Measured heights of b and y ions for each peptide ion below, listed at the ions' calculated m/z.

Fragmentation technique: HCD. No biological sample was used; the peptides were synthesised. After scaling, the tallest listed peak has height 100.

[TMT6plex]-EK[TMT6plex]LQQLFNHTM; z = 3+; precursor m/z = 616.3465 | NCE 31
150.058 7 y1
251.106 31 y2
358.739 3 b2++
388.165 14 y3
415.281 7 b3++
479.310 14 b4++
502.208 3 y4
543.340 38 b5++
599.882 59 b6++
673.416 41 b7++
730.437 100 b8++
798.967 10 b9++

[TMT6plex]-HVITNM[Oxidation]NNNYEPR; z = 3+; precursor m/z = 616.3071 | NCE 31
175.119 8 y1
184.118 1 b1++
233.652 4 b2++
272.172 100 y2
290.194 11 b3++
340.718 11 b4++
367.229 34 b1
397.740 25 b5++
401.214 22 y3
466.298 63 b2
471.257 26 b6++
527.225 5 y8++
528.279 6 b7++
564.278 31 y4
579.382 55 b3
585.300 8 b8++
642.322 6 b9++
678.321 27 y5
680.429 16 b4
723.854 4 b10++
792.363 18 y6
794.472 15 b5
906.406 20 y7
941.508 3 b6
1053.442 3 y8
1055.551 1 b7
1167.485 2 y9
1268.532 1 y10

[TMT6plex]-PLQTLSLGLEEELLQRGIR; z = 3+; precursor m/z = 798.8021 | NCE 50
175.119 59 y1
288.203 5 y2
315.196 2 y5++
327.223 11 b1
345.224 26 y3
428.280 6 y7++
440.307 76 b2
492.801 2 y8++
501.326 3 y4
557.322 1 y9++
568.366 100 b3
669.413 75 b4
678.386 2 y11++
742.468 2 y6
782.497 30 b5
855.552 3 y7
869.529 33 b6
982.613 4 b7
984.595 2 y8
1039.635 14 b8
1113.637 2 y9
1152.719 2 b9
1410.804 2 b11
1412.786 2 y12

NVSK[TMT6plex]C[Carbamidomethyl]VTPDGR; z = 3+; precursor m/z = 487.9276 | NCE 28
175.119 3 y1
214.119 16 b2
232.140 14 y2
273.138 2 y5++
301.151 1 b3
329.708 3 b4++
409.723 4 b5++
444.220 18 y4
459.257 4 b6++
509.781 3 b7++
545.268 32 y5
581.316 13 y8++
615.821 2 b9++
624.832 100 y9++
644.336 7 y6
658.409 1 b4
804.367 13 y7

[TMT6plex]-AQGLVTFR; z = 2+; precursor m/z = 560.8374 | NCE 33
175.119 100 y1
301.207 38 b1
322.187 10 y2
423.235 9 y3
429.266 21 b2
486.287 22 b3
522.303 7 y4
599.371 73 b4
635.388 4 y5
692.409 23 y6
698.440 74 b5
799.488 49 b6
820.468 31 y7
946.556 18 b7

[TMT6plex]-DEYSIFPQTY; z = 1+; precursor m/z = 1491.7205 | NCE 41
182.081 4 y1
283.129 2 y2
345.197 53 b1
474.240 100 b2
508.240 1 y4
637.303 81 b3
724.335 98 b4
837.419 8 b5
984.488 1 b6

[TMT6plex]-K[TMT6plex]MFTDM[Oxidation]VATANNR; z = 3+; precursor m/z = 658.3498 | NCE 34
175.119 13 y1
289.162 2 y2
294.218 8 b1++
359.738 11 b2++
403.205 3 y3
433.272 16 b3++
474.242 11 y4
483.796 11 b4++
541.309 100 b5++
575.290 14 y5
587.428 3 b1
614.827 16 b6++
646.327 27 y6
664.361 8 b7++
699.880 6 b8++
745.395 13 y7
750.404 3 b9++
785.922 1 b10++
865.537 1 b3
892.431 4 y8
899.965 2 b12++
1081.612 2 b5

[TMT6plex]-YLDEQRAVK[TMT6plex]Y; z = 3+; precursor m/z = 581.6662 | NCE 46
182.081 2 y1
393.234 59 b1
433.276 2 y5++
497.306 8 y6++
506.318 30 b2
517.777 8 b6++
539.339 39 y2
561.827 7 y7++
602.830 1 b8++
619.341 2 y8++
621.345 100 b3
638.407 16 y3
675.883 3 y9++
709.445 18 y4
750.387 24 b4
878.446 9 b5

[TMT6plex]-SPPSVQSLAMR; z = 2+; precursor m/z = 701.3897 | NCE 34
175.119 22 y1
306.159 2 y2
317.202 100 b1
377.197 3 y3
414.255 2 b2
490.281 3 y4
494.766 11 y9++
543.292 72 y10++
577.313 4 y5
598.340 5 b4
697.408 8 b5
705.371 5 y6
804.440 3 y7
825.467 4 b6
891.472 4 y8
912.499 5 b7
988.524 12 y9
1025.583 4 b8
1085.577 57 y10
1096.620 6 b9
1227.661 4 b10

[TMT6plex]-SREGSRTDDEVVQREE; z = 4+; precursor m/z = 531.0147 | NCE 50
148.060 13 y1
237.155 17 b2++
277.103 2 y2
301.505 10 b6+++
301.677 4 b3++
317.202 13 b1
330.187 7 b4++
335.188 6 b7+++
373.530 63 b8+++
373.703 7 b5++
411.872 100 b9+++
433.204 18 y3
451.754 2 b6++
454.886 46 b10+++
473.303 2 b2
487.909 8 b11+++
502.278 5 b7++
559.791 14 b8++
561.263 37 y4
563.618 2 b13+++
602.346 1 b3
617.305 42 b9++
660.331 48 y5
681.826 19 b10++
688.326 1 y11++
731.360 6 b11++
746.399 4 b5
759.400 15 y6
888.442 9 y7
1003.469 4 y8

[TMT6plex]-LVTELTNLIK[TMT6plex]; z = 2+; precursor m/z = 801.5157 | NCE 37
343.254 99 b1
376.276 100 y1
442.323 66 b2
489.360 46 y2
543.370 29 b3
602.444 23 y3
672.413 67 b4
716.487 29 y4
785.497 40 b5
817.534 41 y5
886.545 29 b6
930.619 27 y6
1000.588 39 b7
1059.661 17 y7
1113.672 37 b8
1160.709 41 y8
1226.756 19 b9
1259.777 28 y9

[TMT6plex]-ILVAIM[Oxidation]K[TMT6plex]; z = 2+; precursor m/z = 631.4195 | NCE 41
343.254 100 b1
376.276 35 y1
456.338 95 b2
523.311 5 y2
555.407 74 b3
626.444 78 b4
636.395 3 y3
707.432 4 y4
739.528 28 b5
806.501 2 y5
886.563 1 b6
919.585 2 y6

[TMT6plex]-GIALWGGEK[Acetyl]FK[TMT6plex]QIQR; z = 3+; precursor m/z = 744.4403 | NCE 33
175.119 100 y1
287.192 37 b1
303.178 23 y2
400.276 67 b2
416.262 15 y3
451.293 13 y5++
471.313 63 b3
524.827 19 y6++
544.320 24 y4
584.397 100 b4
592.337 13 b9++
609.880 99 y7++
674.401 15 y8++
702.912 23 y9++
731.422 79 y10++
770.476 46 b5
824.462 53 y11++
827.498 21 b6
844.500 34 b11++
881.004 35 y12++
884.519 16 b7
901.578 12 y5
908.530 42 b12++
916.523 59 y13++
965.072 31 b13++
973.065 15 y14++
1013.562 31 b8
1029.101 52 b14++
1048.646 9 y6
1183.667 8 b9
1330.736 5 b10
1461.838 9 y10